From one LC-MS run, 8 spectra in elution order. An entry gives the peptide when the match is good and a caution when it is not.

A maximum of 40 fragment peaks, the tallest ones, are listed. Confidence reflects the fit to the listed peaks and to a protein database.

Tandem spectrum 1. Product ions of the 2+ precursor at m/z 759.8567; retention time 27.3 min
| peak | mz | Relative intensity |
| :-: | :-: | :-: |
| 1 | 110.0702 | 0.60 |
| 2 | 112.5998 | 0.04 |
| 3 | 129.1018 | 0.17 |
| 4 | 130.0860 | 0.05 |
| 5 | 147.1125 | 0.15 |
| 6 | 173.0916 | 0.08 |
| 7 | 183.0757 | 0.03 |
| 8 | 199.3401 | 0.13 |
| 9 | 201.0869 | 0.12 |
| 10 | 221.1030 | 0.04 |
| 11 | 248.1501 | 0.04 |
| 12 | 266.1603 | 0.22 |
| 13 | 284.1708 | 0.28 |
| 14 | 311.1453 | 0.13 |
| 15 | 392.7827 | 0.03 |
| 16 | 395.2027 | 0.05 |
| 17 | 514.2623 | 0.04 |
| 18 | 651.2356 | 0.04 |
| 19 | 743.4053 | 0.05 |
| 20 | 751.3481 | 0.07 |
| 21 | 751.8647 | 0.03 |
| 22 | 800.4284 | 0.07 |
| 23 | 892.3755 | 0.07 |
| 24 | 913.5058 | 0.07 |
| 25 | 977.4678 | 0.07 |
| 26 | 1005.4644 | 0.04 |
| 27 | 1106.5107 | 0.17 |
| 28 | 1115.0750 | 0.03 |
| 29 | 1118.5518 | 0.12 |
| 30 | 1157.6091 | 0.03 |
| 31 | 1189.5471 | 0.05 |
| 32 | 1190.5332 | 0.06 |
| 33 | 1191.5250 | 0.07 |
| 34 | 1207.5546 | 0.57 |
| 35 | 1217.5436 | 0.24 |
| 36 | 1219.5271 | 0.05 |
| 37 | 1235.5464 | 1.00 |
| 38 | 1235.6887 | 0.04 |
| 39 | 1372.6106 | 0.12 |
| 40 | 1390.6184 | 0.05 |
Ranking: {"EAAENNLQITEHK + a sodium ion in place of a proton (+21.982 Da) (site open)": "very likely"}
Identified fragments: 110.0702 [imm. H]; 129.1018 [y1-H2O+]; 130.0860 [y1-NH3+]; 147.1125 [y1+]; 173.0916 [a2+]; 183.0757 [b2-H2O+]; 201.0869 [b2+]; 266.1603 [y2-H2O+]; 284.1708 [y2+]; 395.2027 [y3-H2O+]; 514.2623 [y4+]; 651.2356 [b6+]; 751.3481 [precursor-NH3++]; 892.3755 [b8+]; 977.4678 [a9+]; 1005.4644 [b9+]; 1106.5107 [b10+]; 1207.5546 [a11+]; 1217.5436 [b11-H2O+]; 1235.5464 [b11+]; 1372.6106 [b12+]

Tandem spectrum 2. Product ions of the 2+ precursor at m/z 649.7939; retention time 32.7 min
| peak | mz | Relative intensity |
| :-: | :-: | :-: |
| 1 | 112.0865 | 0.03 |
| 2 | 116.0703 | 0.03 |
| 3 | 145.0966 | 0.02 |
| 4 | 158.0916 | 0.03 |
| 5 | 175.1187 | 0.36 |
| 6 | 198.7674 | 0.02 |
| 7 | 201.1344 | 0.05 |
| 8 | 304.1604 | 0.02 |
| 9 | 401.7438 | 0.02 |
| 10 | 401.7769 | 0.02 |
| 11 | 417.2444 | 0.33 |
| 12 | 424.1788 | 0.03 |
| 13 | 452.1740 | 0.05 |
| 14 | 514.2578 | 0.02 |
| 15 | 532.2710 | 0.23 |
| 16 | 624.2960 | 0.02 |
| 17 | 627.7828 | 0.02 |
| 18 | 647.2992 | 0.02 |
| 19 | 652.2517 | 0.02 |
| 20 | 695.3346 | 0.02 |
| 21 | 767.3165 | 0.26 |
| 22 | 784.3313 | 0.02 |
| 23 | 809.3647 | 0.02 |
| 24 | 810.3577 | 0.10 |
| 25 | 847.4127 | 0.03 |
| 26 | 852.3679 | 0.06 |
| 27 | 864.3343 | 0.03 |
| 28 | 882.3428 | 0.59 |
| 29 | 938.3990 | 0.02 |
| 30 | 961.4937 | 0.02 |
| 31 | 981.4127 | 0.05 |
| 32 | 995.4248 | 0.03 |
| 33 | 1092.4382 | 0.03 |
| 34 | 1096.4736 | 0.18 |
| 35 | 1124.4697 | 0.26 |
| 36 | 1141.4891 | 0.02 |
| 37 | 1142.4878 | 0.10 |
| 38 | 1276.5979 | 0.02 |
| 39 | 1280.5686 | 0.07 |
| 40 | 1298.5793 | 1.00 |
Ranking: {"ATQETVDDLER with a sodium ion in place of a proton (+21.982 Da); the site is not settled": "very likely"}
Identified fragments: 112.0865 [imm. R-NH3]; 145.0966 [a2+]; 158.0916 [y1-NH3+]; 175.1187 [y1+]; 304.1604 [y2+]; 417.2444 [y3+]; 424.1788 [a4+]; 452.1740 [b4+]; 514.2578 [y4-H2O+]; 532.2710 [y4+]; 647.2992 [y5+]; 767.3165 [b7+]; 847.4127 [y7+]; 864.3343 [b8-H2O+]; 882.3428 [b8+]; 981.4127 [y8-NH3+]; 995.4248 [b9+]; 1096.4736 [a10+]; 1124.4697 [b10+]; 1298.5793 [precursor+]

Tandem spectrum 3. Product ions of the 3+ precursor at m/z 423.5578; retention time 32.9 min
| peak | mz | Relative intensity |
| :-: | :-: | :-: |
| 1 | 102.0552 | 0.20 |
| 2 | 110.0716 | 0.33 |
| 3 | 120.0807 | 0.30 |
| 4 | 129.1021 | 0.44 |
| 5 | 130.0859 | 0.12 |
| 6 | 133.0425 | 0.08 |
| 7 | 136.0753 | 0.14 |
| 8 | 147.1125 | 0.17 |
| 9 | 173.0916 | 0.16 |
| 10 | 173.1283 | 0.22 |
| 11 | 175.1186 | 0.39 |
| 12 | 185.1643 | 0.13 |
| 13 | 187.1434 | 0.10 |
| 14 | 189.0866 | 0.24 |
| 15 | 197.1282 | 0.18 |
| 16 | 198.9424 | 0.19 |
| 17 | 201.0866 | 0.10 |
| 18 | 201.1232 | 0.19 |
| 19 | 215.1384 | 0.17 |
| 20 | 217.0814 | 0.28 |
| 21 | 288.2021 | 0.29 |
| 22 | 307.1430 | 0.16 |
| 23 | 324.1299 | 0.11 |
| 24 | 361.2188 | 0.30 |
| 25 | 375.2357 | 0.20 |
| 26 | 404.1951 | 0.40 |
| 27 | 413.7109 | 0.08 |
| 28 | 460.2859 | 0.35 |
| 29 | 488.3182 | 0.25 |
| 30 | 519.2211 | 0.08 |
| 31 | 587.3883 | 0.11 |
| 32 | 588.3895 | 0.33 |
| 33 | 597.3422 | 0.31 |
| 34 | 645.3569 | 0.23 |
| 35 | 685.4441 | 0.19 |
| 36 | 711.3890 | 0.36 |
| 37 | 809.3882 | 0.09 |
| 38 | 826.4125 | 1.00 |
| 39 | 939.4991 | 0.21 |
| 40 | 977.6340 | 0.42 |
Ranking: {"LSELN(deam)NHVSVR": "very likely", "LSELNN(deam)HVSVR": "long shot"}
These differ only in where the modification sits.
Elemental formula: C53H89N17O19
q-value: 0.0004
From protein: E1 ubiquitin-activating enzyme (A0A3Q0KRK3)
Identified fragments under the best match: 102.0552 [imm. E]; 110.0716 [imm. H]; 173.1283 [a2+]; 175.1186 [y1+]; 201.1232 [b2+]; 361.2188 [y3+]; 413.7109 [y7++]; 460.2859 [y4+]; 597.3422 [y5+]; 711.3890 [y6+]; 826.4125 [y7+]; 939.4991 [y8+]

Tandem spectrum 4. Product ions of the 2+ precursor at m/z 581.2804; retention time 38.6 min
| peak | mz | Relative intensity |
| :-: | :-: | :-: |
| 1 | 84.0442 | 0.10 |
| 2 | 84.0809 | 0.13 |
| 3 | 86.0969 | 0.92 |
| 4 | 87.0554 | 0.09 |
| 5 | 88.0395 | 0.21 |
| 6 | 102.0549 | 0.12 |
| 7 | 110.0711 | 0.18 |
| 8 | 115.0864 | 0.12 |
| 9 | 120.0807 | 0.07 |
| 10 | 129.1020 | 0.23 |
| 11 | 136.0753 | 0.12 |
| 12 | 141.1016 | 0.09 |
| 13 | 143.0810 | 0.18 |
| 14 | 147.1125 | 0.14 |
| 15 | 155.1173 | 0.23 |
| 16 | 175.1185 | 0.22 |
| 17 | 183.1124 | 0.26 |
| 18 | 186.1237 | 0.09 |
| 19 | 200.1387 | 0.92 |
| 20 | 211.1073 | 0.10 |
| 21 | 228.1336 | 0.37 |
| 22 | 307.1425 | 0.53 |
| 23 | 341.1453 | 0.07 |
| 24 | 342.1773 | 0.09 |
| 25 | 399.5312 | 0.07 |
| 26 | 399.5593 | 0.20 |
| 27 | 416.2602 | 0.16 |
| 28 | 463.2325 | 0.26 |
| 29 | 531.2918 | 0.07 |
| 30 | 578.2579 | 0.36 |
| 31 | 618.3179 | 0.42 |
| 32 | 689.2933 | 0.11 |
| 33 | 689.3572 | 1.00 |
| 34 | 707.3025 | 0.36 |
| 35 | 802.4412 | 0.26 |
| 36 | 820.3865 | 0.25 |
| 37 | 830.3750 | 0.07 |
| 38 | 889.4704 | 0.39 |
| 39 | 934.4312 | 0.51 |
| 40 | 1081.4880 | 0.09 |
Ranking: {"NLNLEN(deam)GVC(cam)K": "near certain"}
Elemental formula: C47H80N14O18S
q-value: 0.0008
From protein: Transmembrane 9 superfamily member (A0A5K4F0B1)
Identified fragments: 84.0442 [imm. E-H2O]; 84.0809 [imm. K-NH3]; 86.0969 [imm. L/I]; 87.0554 [a1+]; 102.0549 [imm. E]; 129.1020 [y1-H2O+]; 147.1125 [y1+]; 200.1387 [a2+]; 211.1073 [b2-NH3+]; 228.1336 [b2+]; 307.1425 [y2+]; 342.1773 [b3+]; 463.2325 [y4+]; 578.2579 [y5+]; 689.2933 [y6-H2O+]; 707.3025 [y6+]; 820.3865 [y7+]; 934.4312 [y8+]

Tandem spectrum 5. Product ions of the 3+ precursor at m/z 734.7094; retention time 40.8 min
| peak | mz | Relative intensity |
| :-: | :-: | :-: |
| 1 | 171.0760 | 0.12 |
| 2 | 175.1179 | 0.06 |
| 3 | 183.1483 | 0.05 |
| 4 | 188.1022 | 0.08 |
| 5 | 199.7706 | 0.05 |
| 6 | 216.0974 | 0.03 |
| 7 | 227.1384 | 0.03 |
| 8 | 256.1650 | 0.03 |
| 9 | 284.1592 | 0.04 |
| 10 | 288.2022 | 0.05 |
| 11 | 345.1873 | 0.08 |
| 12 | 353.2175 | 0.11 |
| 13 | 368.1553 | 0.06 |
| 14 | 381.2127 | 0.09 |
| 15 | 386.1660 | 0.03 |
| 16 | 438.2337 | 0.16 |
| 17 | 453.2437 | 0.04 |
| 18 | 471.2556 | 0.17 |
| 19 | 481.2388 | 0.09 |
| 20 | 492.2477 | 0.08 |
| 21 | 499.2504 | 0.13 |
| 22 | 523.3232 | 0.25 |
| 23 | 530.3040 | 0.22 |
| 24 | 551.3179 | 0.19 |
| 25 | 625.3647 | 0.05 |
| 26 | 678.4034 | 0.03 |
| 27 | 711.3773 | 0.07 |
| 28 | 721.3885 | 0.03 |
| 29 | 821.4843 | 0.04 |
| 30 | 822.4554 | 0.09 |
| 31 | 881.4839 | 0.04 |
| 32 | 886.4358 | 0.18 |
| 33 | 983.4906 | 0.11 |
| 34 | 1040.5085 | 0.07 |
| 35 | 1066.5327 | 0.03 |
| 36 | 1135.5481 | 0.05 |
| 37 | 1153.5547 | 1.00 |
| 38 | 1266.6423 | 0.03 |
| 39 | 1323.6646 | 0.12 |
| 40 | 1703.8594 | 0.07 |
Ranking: {"TGGP(ox)GIP(ox)GPIGLP(ox)GPP(ox)GADGKP(ox)GR": "likely"}
Identified fragments: 171.0760 [int(GP(ox))]; 175.1179 [y1+]; 188.1022 [a3+]; 216.0974 [b3+]; 227.1384 [int(IP(ox))]; 284.1592 [int(P(ox)GI)]; 345.1873 [y3+]; 368.1553 [b5-H2O+]; 381.2127 [int(IP(ox)GP)]; 386.1660 [b5+]; 438.2337 [int(P(ox)GPIG)]; 471.2556 [a6+]; 481.2388 [b6-H2O+]; 492.2477 [y10++]; 499.2504 [b6+]; 530.3040 [y5+]; 551.3179 [int(P(ox)GPIGL)]; 886.4358 [y9+]; 983.4906 [y10+]; 1040.5085 [y11+]; 1135.5481 [y12-H2O+]; 1153.5547 [y12+]; 1266.6423 [y13+]; 1323.6646 [y14+]; 1703.8594 [y18+]

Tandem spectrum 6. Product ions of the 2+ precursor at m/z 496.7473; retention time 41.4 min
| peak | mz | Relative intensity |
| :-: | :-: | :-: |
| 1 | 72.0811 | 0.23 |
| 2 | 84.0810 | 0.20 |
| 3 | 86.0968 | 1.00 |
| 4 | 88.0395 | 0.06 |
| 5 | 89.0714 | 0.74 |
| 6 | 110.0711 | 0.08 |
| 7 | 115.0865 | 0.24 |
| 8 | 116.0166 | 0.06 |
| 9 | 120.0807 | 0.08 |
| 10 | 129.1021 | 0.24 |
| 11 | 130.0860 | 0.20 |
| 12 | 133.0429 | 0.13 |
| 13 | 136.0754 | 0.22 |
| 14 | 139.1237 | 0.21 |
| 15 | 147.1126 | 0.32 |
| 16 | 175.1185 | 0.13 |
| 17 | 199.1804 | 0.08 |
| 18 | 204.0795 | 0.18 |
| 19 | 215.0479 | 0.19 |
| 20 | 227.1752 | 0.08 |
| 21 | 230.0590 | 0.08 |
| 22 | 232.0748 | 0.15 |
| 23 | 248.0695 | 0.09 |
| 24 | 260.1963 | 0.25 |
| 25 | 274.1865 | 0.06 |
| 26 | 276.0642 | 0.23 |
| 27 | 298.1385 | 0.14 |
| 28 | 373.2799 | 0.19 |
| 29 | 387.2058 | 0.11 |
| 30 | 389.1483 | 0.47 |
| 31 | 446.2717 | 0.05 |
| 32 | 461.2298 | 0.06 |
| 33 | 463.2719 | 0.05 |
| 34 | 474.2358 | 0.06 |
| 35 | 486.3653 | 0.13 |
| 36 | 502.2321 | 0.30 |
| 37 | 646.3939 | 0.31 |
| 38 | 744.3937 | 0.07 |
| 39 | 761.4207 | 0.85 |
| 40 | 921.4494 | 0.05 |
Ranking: {"AC(cam)N(deam)C(cam)LLLK": "near certain"}
Elemental formula: C41H73N11O13S2
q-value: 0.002
Identified fragments: 84.0810 [imm. K-NH3]; 86.0968 [imm. L/I]; 129.1021 [y1-H2O+]; 130.0860 [y1-NH3+]; 133.0429 [imm. C(cam)]; 147.1126 [y1+]; 199.1804 [int(LL-CO)]; 204.0795 [a2+]; 227.1752 [int(LL)]; 232.0748 [b2+]; 248.0695 [int(C(cam)N(deam)-CO)]; 260.1963 [y2+]; 276.0642 [int(C(cam)N(deam))]; 373.2799 [y3+]; 387.2058 [int(C(cam)LL)]; 389.1483 [int(N(deam)C(cam)L)]; 461.2298 [y7++]; 486.3653 [y4+]; 502.2321 [int(N(deam)C(cam)LL)]; 646.3939 [y5+]; 744.3937 [y6-NH3+]; 761.4207 [y6+]; 921.4494 [y7+]

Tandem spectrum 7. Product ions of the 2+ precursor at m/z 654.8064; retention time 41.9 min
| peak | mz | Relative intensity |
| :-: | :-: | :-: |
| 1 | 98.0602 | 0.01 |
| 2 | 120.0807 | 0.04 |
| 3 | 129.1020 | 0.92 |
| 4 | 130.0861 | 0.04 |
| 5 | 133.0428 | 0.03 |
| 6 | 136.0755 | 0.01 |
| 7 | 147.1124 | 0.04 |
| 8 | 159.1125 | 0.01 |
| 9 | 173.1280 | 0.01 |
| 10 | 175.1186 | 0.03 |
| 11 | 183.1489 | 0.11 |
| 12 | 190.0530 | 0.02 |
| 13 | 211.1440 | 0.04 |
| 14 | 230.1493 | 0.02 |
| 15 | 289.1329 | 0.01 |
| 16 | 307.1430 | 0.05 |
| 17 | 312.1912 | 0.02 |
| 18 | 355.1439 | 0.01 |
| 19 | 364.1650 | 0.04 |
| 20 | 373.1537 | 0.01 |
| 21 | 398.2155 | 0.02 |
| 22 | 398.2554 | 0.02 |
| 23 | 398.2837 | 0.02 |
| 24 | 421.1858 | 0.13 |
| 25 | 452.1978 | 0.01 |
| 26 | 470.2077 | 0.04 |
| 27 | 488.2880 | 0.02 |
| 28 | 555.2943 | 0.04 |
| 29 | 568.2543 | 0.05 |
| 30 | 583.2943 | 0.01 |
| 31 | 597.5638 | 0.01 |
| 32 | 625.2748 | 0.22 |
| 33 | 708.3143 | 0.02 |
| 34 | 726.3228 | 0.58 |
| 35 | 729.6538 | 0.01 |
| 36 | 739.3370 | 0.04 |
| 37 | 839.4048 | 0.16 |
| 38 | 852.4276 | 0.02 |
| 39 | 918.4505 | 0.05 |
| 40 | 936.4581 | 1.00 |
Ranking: {"C(pyrocam)TKPITGFGGC(cam)K": "likely"}
Identified fragments: 120.0807 [imm. F]; 129.1020 [y1-H2O+]; 130.0861 [y1-NH3+]; 133.0428 [imm. C(cam)]; 147.1124 [y1+]; 183.1489 [int(PI-CO)]; 211.1440 [int(PI)]; 230.1493 [int(TK)]; 289.1329 [y2-H2O+]; 307.1430 [y2+]; 312.1912 [int(PIT)]; 355.1439 [b3-H2O+]; 364.1650 [y3+]; 373.1537 [b3+]; 421.1858 [y4+]; 452.1978 [b4-H2O+]; 470.2077 [b4+]; 555.2943 [a5+]; 568.2543 [y5+]; 583.2943 [b5+]; 625.2748 [y6+]; 708.3143 [y7-H2O+]; 726.3228 [y7+]; 839.4048 [y8+]; 918.4505 [y9-H2O+]; 936.4581 [y9+]

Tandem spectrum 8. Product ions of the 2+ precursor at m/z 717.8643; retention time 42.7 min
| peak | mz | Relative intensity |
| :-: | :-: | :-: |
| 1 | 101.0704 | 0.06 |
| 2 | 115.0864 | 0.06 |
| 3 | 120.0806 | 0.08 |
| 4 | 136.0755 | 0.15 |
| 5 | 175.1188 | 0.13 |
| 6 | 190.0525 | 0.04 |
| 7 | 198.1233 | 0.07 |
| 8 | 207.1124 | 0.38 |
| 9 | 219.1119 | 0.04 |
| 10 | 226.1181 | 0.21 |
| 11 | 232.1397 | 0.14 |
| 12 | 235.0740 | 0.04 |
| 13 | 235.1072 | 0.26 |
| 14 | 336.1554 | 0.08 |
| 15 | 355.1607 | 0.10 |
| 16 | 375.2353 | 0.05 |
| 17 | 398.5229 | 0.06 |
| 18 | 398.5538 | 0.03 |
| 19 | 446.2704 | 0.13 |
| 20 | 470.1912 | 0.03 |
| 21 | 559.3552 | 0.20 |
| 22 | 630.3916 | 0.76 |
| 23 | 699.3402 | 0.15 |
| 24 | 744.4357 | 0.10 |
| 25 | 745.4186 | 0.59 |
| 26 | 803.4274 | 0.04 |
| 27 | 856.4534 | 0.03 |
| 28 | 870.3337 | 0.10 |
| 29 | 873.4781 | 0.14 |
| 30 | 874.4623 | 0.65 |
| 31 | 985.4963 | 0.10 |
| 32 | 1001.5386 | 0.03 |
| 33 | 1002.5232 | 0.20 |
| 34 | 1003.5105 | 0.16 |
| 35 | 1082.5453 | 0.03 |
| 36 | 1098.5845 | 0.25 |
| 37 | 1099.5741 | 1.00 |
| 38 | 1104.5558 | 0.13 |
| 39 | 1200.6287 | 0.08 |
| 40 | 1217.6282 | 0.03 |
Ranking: {"AYTPQEN(deam)ALATVR": "near certain"}
Elemental formula: C62H99N17O22
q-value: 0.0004
From protein: Fructose-bisphosphate aldolase (P53442)
Identified fragments: 101.0704 [imm. Q]; 136.0755 [imm. Y]; 175.1188 [y1+]; 198.1233 [int(PQ-CO)]; 207.1124 [a2+]; 226.1181 [int(PQ)]; 235.1072 [b2+]; 336.1554 [b3+]; 355.1607 [int(PQE)]; 375.2353 [y3+]; 446.2704 [y4+]; 470.1912 [int(PQEN(deam))]; 559.3552 [y5+]; 630.3916 [y6+]; 745.4186 [y7+]; 856.4534 [y8-H2O+]; 874.4623 [y8+]; 985.4963 [y9-NH3+]; 1002.5232 [y9+]; 1082.5453 [y10-NH3+]; 1099.5741 [y10+]; 1200.6287 [y11+]

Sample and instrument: The sample is from Schistosoma mansoni. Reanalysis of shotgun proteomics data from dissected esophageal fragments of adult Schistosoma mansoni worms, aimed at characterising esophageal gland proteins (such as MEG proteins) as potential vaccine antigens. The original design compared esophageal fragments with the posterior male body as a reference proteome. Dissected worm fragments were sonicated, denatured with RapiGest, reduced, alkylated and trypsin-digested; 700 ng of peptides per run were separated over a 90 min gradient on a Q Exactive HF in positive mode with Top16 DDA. Sample conditions: material: esophageal fragment of adult worm; time: adult, 45 days after mouse infection. Peptides were produced with trypsin as the protease. Measurements were performed with Q Exactive HF as the instrument.